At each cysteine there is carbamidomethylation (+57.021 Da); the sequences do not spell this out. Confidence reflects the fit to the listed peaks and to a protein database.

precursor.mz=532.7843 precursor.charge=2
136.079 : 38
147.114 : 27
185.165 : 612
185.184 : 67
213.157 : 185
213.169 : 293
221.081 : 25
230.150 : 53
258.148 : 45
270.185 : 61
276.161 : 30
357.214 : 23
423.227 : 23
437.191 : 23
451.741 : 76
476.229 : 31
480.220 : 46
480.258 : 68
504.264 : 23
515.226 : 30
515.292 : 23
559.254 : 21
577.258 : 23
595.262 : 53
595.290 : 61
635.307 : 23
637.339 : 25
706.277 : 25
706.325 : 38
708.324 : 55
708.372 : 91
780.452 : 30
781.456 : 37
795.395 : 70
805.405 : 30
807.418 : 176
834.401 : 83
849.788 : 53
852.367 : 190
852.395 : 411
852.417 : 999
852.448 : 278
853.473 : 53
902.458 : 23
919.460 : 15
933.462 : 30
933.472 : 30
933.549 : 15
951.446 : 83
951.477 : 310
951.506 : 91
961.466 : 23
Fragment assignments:
m/z 147.114: y1
m/z 276.161: y2
m/z 423.227: y3
m/z 480.258: y4
m/z 595.262: y5
m/z 708.372: y6
m/z 795.395: y7
m/z 852.417: y8
m/z 951.477: y9
m/z 213.157: b2
m/z 270.185: b3
m/z 357.214: b4
m/z 258.148: y2-H2O
m/z 577.258: y5-H2O
m/z 834.401: y8-H2O
m/z 933.472: y9-H2O
m/z 185.165: a2
Likeliest peptide: IVGSIDGFEK 99%
Modified residues: none
Elemental formula: C48H77N11O16
Share of listed intensity explained: 52%

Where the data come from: The biological source of the sample is Opisthorchis viverrini. The study characterises the proteome of the larger extracellular vesicles (microvesicles pelleting at 15,000 g) released by the liver fluke Opisthorchis viverrini. Vesicles were split into surface-exposed peptides, luminal cargo and membrane-associated proteins, and each fraction was analysed by LC-MS/MS. Conditions of this sample: material: extracellular vesicles pelleting at 15,000 g (microvesicles); extract: EV cargo (luminal) proteins. Protein digestion was performed with trypsin. The mass spectrometer used for acquisition was TripleTOF 6600.